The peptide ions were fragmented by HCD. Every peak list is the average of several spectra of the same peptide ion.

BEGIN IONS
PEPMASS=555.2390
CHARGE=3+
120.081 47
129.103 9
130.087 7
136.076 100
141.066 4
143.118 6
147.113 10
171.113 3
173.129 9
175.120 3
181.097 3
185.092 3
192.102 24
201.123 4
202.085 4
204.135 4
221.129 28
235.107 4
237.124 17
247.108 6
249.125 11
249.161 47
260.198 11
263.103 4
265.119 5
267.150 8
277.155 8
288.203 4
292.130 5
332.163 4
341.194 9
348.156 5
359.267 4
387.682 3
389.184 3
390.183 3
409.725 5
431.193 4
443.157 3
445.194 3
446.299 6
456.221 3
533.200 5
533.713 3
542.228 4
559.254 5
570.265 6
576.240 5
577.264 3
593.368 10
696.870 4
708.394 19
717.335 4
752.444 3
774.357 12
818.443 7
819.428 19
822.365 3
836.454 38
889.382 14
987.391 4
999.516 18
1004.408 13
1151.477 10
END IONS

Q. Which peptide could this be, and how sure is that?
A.
* YTTFFDN(deam)GFNDHGK 99%

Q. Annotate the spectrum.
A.
ion	m/z
imm. F	120.081
y1-H2O	129.103
y1-NH3	130.087
imm. Y	136.076
y1	147.113
y2	204.135
int. TF-CO	221.129
int. FD-CO	235.107
a2	237.124
b2-H2O	247.108
int. TF	249.125
int. FD	263.103
b2	265.119
y3	341.194
b3-H2O	348.156
y7^2	387.682
y8^2	445.194
y4	456.221
y5	570.265
y10^2	576.240
y6	717.335
y7	774.357
y8	889.382
y9-NH3	987.391
y9	1004.408
y10	1151.477

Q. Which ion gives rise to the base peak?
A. The ion imm. Y accounts for m/z 136.076: the immonium ion of tyrosine.

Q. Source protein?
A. Outer membrane protein W (ompW, P0A915), residues 127 to 140.

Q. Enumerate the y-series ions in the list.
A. y1, y2, y3, y4, y5, y6, y7, y8, y9 and y10.